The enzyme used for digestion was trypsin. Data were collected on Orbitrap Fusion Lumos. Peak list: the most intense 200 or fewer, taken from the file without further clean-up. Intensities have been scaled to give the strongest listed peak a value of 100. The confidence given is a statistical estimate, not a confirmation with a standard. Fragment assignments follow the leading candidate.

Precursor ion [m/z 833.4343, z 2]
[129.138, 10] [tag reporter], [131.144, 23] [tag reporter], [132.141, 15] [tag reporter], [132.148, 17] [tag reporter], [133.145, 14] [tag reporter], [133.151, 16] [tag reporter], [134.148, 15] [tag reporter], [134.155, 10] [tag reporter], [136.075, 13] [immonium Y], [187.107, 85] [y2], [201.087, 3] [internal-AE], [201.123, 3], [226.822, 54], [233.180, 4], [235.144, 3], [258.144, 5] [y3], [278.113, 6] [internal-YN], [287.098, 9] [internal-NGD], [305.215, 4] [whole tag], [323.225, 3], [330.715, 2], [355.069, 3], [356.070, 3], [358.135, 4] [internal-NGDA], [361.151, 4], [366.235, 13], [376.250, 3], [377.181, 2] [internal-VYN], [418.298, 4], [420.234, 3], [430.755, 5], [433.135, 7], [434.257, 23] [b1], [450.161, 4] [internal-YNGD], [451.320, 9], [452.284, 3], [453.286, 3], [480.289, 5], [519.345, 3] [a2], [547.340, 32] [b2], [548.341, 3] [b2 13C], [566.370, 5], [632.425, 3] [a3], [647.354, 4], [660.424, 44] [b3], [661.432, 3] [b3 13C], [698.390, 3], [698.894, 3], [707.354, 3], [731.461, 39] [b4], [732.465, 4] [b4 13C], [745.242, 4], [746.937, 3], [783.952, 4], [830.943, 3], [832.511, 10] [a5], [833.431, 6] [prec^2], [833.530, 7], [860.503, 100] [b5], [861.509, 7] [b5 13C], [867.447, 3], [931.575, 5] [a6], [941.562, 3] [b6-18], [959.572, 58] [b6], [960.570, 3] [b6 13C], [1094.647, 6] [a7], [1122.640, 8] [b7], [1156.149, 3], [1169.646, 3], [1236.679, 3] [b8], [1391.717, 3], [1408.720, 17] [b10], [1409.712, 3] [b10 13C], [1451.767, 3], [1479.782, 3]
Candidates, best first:
  [+304.2071]-EILAEVYNGDAPA, probability 99%
Mods: a TMTpro tag on the N-terminus | Formula: C68[13C]7H117N15[15N]2O25 | Calculated mass: 1664.8582 Da | Precursor error: -2.5 ppm | Bonds covered: 10 of 12 | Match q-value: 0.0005